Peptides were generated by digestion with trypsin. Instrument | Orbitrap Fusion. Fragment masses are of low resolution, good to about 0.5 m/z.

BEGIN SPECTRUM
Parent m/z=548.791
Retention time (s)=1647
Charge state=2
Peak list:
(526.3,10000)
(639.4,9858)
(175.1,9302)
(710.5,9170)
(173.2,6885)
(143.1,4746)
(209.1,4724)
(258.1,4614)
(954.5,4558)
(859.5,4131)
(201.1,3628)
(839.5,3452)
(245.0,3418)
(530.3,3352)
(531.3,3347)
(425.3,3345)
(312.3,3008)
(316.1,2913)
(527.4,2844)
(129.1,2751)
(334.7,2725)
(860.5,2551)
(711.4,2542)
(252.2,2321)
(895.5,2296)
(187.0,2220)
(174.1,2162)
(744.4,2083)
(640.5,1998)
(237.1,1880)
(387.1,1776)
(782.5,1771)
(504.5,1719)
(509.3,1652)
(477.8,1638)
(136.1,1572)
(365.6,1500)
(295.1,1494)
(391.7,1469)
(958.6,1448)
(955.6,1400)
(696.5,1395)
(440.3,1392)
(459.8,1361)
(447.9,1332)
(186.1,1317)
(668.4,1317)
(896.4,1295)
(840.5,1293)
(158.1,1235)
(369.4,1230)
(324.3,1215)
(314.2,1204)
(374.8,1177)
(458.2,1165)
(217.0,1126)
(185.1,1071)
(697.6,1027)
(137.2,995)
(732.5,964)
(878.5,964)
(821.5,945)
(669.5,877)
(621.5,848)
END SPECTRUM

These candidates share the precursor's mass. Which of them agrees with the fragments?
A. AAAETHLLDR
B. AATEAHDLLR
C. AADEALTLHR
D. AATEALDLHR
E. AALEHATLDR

Best fit: C
Ion types: b and y; matched: 4 for A, 5 for B, 13 for C, 6 for D and 5 for E.

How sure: 99%
Peak annotations:
y(1) 175.1
y(2) 312.3
y(3) 425.3
y(4) 526.3
y(5) 639.4
y(6) 710.5
y(7) 839.5
y(8) 954.5
y(8)++ 477.8
b(2) 143.1
b(3) 258.1
b(4) 387.1
b(5) 458.2
y(2)-NH3 295.1
y(4)-NH3 509.3
y(7)-H2O 821.5
b(5)-H2O 440.3
y(4) M+1 527.4
y(5) M+1 640.5
y(6) M+1 711.4
y(7) M+1 840.5
y(8) M+1 955.6